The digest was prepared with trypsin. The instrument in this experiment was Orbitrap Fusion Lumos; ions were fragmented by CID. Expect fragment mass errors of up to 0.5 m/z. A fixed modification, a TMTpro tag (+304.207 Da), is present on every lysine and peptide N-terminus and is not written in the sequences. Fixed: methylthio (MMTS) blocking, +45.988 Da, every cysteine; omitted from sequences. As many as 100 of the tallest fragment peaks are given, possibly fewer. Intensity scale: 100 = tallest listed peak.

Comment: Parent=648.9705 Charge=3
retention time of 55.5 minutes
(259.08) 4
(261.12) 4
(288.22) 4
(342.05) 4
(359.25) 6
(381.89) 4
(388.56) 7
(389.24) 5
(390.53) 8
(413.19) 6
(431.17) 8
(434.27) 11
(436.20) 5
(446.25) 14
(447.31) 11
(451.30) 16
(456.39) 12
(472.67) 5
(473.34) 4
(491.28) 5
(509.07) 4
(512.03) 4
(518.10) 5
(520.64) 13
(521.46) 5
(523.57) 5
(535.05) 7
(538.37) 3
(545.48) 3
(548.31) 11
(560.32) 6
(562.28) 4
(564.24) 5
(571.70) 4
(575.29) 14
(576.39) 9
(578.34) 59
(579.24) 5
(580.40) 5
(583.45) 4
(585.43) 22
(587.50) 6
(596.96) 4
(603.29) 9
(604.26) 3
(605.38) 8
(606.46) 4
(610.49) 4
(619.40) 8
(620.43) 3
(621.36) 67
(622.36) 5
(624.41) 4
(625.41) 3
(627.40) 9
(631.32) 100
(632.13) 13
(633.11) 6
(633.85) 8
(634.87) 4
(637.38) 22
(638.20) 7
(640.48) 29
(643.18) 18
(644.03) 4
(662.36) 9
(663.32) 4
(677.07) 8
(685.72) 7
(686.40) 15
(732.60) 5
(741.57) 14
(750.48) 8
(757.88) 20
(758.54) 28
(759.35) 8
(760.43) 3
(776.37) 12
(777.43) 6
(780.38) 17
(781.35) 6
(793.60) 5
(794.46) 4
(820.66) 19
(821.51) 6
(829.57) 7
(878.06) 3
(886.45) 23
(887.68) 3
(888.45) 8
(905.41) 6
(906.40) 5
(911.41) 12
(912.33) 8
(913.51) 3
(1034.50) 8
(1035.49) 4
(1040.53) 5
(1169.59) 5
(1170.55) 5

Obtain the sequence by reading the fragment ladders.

The precursor at m/z 648.9705, charge 3+, has a neutral mass of 1943.890 Da.

y-ion series, C-terminus onward, starting at 19.018 (water plus a proton):
y2 288.22: +269.20 = a gap that fits L/I + R (order open)
y3 359.25: +71.03 = A
y4 446.25: +87.00 = S
y5 575.29: +129.04 = E
y6 662.36: +87.07 = S
y7 776.37: +114.01 = N
y8 905.41: +129.04 = E
y9 1034.50: +129.09 = E
MH+ - last y ion: 910.40 = a stretch of undetermined residues

The b ions, taken from the N-terminus, build up from a proton (1.007):
b1 436.20: +435.19 = M with the terminal +304.21
b2 564.24: +128.04 = Q
b4 780.38: +216.14 = a gap that fits D + T, or E + S (order open)
b5 911.41: +131.03 = M
b6 1040.53: +129.12 = E
b7 1169.59: +129.06 = E

That gives MQ[216.14]MEENSESA[269.20]; these steps do not settle the rest.

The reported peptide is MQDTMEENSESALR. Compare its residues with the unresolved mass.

DT accounts for the 216.14 gap (calc. 216.075).
LR accounts for the 269.20 gap (calc. 269.185).
The peptide's calculated mass is 1943.889 Da.

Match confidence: 99%
Annotation:
| m/z | ion |
|---|---|
| 288.22 | y2 |
| 359.25 | y3 |
| 436.20 | b1 |
| 446.25 | y4 |
| 456.39 | b5(2+) |
| 564.24 | b2 |
| 575.29 | y5 |
| 585.43 | b7(2+) |
| 633.85 | y11(2+) |
| 643.18 | precursor-H2O(3+) |
| 662.36 | y6 |
| 663.32 | y6 13C |
| 741.57 | b10-H2O(2+) |
| 776.37 | y7 |
| 777.43 | y7 13C |
| 780.38 | b4 |
| 781.35 | b4 13C |
| 905.41 | y8 |
| 911.41 | b5 |
| 912.33 | b5 13C |
| 1034.50 | y9 |
| 1035.49 | y9 13C |
| 1040.53 | b6 |
| 1169.59 | b7 |